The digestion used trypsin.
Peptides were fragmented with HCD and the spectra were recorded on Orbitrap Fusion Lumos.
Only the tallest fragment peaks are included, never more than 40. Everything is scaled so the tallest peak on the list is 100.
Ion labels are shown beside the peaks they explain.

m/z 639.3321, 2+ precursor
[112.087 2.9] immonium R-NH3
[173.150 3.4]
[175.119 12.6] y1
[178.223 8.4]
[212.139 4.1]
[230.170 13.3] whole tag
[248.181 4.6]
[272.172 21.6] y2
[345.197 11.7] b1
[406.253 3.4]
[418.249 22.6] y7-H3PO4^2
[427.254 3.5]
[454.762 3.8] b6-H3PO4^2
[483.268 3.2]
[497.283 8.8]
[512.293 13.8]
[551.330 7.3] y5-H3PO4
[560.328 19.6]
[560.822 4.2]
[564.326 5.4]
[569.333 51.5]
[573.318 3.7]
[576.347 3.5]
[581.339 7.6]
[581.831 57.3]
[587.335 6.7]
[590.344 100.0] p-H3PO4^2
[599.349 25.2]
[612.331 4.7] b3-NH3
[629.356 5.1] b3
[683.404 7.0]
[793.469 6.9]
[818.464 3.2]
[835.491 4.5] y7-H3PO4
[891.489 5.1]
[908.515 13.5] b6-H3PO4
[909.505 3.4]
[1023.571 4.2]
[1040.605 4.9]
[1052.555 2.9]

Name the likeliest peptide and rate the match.
(+229.16)-DQRPLS(+79.97)PR (high, 99%)